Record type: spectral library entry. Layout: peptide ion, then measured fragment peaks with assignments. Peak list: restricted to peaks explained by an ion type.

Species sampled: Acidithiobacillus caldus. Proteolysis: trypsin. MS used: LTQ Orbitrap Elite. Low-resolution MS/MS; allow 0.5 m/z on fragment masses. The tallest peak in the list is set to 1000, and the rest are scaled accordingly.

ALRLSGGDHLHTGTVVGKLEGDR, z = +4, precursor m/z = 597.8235
mz[175.04]=53[y1] mz[295.17]=92[y5++] mz[347.08]=107[y3]
mz[359.16]=64[y6++] mz[387.72]=72[y7++] mz[454.25]=174[b4]
mz[476.24]=253[y4] mz[540.32]=429[y15+++] mz[589.25]=1000[y5]
mz[616.31]=264[y12++] mz[684.88]=450[y13++] mz[699.87]=207[b14-H2O++]
mz[739.06]=383[b22+++] mz[749.42]=170[b15-H2O++] mz[770.42]=266[b8]
mz[774.45]=209[y7] mz[807.99]=363[b16++] mz[836.47]=137[b17++]
mz[873.60]=67[y8] mz[900.54]=53[b18++] mz[907.47]=49[b9]
mz[1020.56]=47[b10]
Confidence: almost certain

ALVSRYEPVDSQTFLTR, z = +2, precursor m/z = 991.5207
mz[527.28]=48[b5] mz[637.37]=20[y5] mz[791.44]=53[a7]
mz[802.45]=29[b7-NH3] mz[819.45]=262[b7] mz[820.47]=107[b7 M+1]
mz[852.47]=1000[y7] mz[853.48]=352[y7 M+1] mz[982.52]=120[precursor-H2O++]
mz[1113.62]=21[b10-NH3] mz[1130.60]=880[b10] mz[1131.58]=505[b10 M+1]
mz[1163.60]=417[y10] mz[1217.65]=12[b11] mz[1274.65]=26[y11-H2O]
mz[1292.64]=60[y11] mz[1293.65]=23[y11 M+1] mz[1345.64]=20[b12]
mz[1455.66]=71[y12] mz[1456.72]=56[y12 M+1] mz[1807.88]=25[b16]
mz[1808.99]=15[b16 M+1]
Confidence: almost certain

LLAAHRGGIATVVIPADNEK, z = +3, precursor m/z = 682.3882
mz[337.14]=37[y6++] mz[393.69]=23[y7++] mz[445.30]=32[b9++]
mz[480.79]=86[b10++] mz[522.30]=131[b11-H2O++] mz[531.31]=117[b11++]
mz[571.89]=282[b12-H2O++] mz[580.84]=477[b12++] mz[630.41]=688[b13++]
mz[673.36]=1000[y6] mz[786.44]=252[y7] mz[787.48]=93[y7 M+1]
mz[839.00]=58[y16++] mz[885.46]=356[y8] mz[886.49]=141[y8 M+1]
mz[910.02]=90[y18++] mz[984.56]=33[y9] mz[1085.62]=47[y10]
mz[1086.72]=20[y10 M+1] mz[1259.82]=18[b13]
Confidence: almost certain

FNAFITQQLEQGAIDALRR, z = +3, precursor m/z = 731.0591
mz[245.03]=67[b2-NH3] mz[262.08]=199[b2] mz[315.06]=48[b3-H2O]
mz[333.13]=207[b3] mz[452.22]=100[a4] mz[463.18]=83[b4-NH3]
mz[480.24]=85[b4] mz[515.36]=41[y4] mz[576.27]=103[b5-NH3]
mz[593.29]=100[b5] mz[621.38]=104[y11++] mz[685.42]=123[y12++]
mz[749.45]=102[y13++] mz[799.96]=995[y14++] mz[856.51]=1000[y15++]
mz[930.02]=720[y16++] mz[965.57]=831[y17++] mz[1022.58]=25[y18++]
Confidence: almost certain